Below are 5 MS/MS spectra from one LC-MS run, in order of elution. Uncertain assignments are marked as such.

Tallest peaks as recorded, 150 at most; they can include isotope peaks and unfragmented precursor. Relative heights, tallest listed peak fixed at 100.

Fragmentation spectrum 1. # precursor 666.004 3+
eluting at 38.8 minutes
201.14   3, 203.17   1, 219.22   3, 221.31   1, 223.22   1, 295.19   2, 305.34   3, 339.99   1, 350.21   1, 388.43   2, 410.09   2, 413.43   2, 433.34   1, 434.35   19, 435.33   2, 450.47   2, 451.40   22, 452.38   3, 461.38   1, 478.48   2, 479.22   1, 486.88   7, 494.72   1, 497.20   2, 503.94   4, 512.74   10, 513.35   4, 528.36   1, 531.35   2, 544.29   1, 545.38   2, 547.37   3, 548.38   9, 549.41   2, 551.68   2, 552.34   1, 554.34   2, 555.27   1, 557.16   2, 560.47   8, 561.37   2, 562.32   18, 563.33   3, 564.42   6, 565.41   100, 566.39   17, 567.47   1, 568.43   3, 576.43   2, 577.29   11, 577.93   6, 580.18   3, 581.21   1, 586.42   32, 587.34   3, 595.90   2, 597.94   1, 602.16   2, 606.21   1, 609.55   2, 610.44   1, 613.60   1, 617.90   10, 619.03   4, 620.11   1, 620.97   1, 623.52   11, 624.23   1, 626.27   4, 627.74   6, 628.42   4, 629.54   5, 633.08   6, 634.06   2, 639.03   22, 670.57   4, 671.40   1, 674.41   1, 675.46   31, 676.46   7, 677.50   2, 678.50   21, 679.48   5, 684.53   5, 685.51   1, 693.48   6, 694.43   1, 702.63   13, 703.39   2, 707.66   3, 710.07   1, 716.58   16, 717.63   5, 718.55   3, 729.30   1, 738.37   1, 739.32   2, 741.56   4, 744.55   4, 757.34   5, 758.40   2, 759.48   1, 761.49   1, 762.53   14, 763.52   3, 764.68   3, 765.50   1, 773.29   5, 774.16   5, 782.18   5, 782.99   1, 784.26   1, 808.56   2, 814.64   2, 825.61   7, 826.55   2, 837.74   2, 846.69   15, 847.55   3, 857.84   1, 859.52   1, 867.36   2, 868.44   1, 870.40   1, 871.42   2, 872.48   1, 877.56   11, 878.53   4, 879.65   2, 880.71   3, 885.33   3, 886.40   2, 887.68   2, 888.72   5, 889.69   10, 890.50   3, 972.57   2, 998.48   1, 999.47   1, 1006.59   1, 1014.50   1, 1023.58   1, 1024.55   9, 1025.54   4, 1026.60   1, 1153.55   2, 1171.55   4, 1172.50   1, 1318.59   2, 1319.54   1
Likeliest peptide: [+304.2054]-EQLSDM[+15.9949]MM[+31.9898]INK[+304.2054]
Assignment confidence: weak
Could also be: [+304.2054]-EQLSDM[+15.9949]M[+31.9898]MINK[+304.2054] (very weak)
Identified fragments (top candidate): 434.35 b1, 435.33 b1 13C, 451.40 y1, 452.38 y1 13C, 486.88 y5 2+, 512.74 b6 2+, 547.37 y2-H2O, 548.38 y2-NH3, 549.41 y2-NH3 13C, 560.47 y6 2+, 562.32 b2, 563.33 b2 13C, 565.41 y2, 566.39 y2 13C, 617.90 y7 2+, 675.46 b3, 676.46 b3 13C, 678.50 y3, 679.48 y3 13C, 716.58 b9 2+, 744.55 b4-H2O, 762.53 b4, 763.52 b4 13C, 782.18 y10 2+, 877.56 b5, 878.53 b5 13C, 1024.55 b6, 1025.54 b6 13C

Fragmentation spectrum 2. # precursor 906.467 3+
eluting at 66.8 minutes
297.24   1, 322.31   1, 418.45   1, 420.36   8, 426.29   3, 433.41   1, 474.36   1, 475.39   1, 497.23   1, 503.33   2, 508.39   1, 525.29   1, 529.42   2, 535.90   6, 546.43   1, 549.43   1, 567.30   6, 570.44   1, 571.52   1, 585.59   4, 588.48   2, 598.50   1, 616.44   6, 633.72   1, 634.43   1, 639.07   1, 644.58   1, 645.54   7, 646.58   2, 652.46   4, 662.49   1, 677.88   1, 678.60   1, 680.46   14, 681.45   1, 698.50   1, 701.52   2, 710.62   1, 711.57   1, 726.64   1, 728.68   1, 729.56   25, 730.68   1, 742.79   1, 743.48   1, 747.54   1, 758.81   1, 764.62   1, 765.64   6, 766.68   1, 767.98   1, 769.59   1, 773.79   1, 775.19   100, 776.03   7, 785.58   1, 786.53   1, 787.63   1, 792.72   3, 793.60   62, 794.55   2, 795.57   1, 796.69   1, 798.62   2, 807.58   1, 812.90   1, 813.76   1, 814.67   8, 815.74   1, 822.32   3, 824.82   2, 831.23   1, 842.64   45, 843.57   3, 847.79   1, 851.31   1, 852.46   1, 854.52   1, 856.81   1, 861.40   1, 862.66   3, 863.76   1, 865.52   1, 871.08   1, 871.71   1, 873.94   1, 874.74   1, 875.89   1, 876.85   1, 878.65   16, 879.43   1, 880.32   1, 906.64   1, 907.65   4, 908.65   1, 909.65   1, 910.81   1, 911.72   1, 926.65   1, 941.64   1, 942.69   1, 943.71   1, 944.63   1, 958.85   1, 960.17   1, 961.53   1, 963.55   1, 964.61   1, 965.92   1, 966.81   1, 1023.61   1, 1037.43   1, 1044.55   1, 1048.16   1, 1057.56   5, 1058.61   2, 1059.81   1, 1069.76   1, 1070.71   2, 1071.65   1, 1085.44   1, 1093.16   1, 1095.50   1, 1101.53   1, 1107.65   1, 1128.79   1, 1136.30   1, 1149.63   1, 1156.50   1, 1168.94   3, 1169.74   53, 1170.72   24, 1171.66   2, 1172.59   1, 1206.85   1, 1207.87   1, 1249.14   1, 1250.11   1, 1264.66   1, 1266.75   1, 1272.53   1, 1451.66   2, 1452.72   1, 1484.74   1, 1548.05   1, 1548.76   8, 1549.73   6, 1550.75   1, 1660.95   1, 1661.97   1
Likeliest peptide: [+304.2054]-GAIVPAQEVPPPTVPMDYSW[+31.9898]AR
Assignment confidence: very weak
Could also be: [+304.2054]-GAIVPAQEVPPPTVPM[+31.9898]DYSWAR (very weak)
Identified fragments (top candidate): 535.90 b8 2+, 585.59 b9 2+, 645.54 b4, 646.58 b4 13C, 775.19 y13 2+, 822.32 b14-H2O 2+, 1057.56 y8, 1058.61 y8 13C, 1070.71 b8, 1071.65 b8 13C, 1169.74 b9, 1170.72 b9 13C, 1548.76 y13, 1549.73 y13 13C

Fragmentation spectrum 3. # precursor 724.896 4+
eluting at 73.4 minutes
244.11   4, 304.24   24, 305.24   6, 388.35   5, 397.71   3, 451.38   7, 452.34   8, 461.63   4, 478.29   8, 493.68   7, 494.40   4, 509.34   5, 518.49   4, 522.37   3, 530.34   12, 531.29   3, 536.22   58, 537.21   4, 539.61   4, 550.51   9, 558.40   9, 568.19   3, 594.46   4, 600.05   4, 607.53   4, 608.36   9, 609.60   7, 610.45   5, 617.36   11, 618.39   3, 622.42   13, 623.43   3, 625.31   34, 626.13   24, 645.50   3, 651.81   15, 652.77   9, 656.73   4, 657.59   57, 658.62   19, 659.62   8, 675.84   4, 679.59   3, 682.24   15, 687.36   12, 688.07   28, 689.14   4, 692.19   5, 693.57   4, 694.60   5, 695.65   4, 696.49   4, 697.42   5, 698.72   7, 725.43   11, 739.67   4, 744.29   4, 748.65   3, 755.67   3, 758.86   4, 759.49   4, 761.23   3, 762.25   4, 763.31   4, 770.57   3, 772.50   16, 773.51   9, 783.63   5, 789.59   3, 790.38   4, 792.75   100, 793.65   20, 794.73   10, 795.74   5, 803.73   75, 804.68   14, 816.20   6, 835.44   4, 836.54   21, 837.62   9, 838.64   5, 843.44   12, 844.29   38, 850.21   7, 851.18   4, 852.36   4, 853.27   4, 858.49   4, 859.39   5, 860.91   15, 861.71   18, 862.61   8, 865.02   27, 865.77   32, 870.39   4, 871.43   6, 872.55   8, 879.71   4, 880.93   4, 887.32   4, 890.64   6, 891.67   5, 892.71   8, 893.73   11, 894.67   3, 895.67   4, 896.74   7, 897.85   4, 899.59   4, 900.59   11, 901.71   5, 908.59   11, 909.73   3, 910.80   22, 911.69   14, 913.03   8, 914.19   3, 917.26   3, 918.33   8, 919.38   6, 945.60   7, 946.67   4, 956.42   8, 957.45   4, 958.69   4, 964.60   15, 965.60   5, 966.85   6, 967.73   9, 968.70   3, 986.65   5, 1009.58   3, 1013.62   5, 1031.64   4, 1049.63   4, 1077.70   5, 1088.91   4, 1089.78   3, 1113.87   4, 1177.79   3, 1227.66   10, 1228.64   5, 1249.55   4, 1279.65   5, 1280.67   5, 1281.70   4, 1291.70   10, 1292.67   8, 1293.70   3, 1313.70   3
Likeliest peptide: unidentified

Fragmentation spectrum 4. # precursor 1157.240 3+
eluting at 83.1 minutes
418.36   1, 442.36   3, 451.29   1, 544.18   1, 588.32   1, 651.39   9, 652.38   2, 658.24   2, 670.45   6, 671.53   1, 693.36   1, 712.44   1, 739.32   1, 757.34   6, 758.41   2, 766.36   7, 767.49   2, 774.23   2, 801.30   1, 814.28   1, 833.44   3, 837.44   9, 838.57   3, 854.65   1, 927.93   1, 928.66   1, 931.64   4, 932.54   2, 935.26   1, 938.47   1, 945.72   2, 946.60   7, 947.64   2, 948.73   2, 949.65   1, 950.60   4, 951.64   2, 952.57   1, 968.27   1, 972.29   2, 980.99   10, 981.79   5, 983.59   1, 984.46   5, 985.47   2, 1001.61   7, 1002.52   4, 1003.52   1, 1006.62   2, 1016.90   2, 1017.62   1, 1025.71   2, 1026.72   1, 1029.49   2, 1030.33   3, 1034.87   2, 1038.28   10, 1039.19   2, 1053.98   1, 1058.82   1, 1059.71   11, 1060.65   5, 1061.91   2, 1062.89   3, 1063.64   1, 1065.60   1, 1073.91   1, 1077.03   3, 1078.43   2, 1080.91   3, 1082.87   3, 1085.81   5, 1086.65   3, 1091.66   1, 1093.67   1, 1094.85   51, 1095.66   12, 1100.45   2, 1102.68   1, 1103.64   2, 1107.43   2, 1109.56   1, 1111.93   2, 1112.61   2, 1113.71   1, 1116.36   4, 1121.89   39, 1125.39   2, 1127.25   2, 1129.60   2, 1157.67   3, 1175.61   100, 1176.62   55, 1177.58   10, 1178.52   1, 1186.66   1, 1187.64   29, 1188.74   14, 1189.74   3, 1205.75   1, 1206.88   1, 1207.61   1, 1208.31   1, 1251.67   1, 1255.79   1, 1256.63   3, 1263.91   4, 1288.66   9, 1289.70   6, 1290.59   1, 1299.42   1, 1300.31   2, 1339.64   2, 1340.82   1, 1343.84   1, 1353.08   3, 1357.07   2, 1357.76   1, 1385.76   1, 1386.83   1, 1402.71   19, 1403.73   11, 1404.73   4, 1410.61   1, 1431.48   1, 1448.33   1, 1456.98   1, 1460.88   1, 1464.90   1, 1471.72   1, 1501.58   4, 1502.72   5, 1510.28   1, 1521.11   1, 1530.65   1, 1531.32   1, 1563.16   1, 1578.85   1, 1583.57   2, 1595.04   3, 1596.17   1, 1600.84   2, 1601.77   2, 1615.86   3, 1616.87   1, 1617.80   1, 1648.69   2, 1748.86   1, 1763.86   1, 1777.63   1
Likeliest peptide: [+304.2054]-HLDYLIQC[+57.0215]TNEM[+31.9898]NVNIPQLADSLFER
Assignment confidence: strong
Identified fragments: 442.36 b1, 651.39 y5, 670.45 b3, 671.53 b3 13C, 766.36 y6, 767.49 y6 13C, 833.44 b4, 837.44 y7, 838.57 y7 13C, 946.60 b5, 947.64 b5 13C, 950.60 y8, 951.64 y8 13C, 1059.71 b6, 1175.61 y10, 1176.62 y10 13C, 1187.64 b7, 1188.74 b7 13C, 1288.66 y11, 1289.70 y11 13C, 1402.71 y12, 1403.73 y12 13C, 1615.86 y14, 1616.87 y14 13C

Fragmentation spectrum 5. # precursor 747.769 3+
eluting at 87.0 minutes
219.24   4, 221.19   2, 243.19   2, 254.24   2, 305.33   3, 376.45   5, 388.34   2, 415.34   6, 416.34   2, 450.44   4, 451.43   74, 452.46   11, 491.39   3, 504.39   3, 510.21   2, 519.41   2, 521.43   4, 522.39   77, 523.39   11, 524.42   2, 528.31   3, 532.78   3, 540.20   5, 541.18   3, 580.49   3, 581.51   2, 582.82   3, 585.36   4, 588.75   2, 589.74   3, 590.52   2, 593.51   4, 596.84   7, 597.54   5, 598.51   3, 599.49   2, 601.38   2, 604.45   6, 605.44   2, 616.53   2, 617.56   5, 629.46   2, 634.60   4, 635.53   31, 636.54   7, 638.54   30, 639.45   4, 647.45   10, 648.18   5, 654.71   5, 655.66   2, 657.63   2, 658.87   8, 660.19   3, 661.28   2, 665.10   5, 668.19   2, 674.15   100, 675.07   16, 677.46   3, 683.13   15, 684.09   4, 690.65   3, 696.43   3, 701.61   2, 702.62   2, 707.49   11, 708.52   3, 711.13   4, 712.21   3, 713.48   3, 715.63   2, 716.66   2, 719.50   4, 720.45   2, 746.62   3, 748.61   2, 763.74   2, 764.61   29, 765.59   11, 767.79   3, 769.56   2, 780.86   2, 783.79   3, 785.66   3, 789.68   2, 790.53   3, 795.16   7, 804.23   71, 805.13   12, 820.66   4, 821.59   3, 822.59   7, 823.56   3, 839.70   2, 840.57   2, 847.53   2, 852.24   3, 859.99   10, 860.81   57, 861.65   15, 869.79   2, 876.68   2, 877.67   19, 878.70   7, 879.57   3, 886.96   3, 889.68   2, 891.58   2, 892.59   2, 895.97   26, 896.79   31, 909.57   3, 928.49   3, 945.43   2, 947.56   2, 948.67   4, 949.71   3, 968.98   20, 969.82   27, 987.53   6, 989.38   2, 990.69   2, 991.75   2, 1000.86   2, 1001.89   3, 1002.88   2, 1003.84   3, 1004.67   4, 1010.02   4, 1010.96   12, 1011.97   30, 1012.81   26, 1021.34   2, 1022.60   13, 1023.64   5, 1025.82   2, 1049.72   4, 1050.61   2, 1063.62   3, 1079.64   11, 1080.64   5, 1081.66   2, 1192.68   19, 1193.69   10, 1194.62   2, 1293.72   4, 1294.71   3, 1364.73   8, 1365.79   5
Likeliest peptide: [+304.2054]-ADIW[+31.9898]SLGITAIELAK[+304.2054]
Assignment confidence: strong
Identified fragments: 451.43 y1, 452.46 y1 13C, 491.39 b2, 504.39 y2-H2O, 522.39 y2, 523.39 y2 13C, 604.45 b3, 605.44 b3 13C, 635.53 y3, 636.54 y3 13C, 638.54 b9-H2O 2+, 647.45 b9 2+, 674.15 b10-H2O 2+, 683.13 b10 2+, 764.61 y4, 765.59 y4 13C, 804.23 b12 2+, 822.59 b4, 823.56 b4 13C, 860.81 b13 2+, 877.67 y5, 878.70 y5 13C, 895.97 b14 2+, 909.57 b5, 948.67 y6, 949.71 y6 13C, 1022.60 b6, 1023.64 b6 13C, 1049.72 y7, 1050.61 y7 13C, 1079.64 b7, 1080.64 b7 13C, 1192.68 b8, 1193.69 b8 13C, 1293.72 b9, 1294.71 b9 13C, 1364.73 b10, 1365.79 b10 13C

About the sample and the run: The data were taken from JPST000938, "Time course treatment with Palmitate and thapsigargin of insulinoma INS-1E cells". Sample source (organism): Rattus rattus. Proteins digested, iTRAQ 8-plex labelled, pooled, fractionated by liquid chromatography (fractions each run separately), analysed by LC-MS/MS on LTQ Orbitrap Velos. Digestion was done with trypsin. Fragmentation: CID; instrument: LTQ Orbitrap Velos. Expect fragment mass errors of up to 0.5 m/z.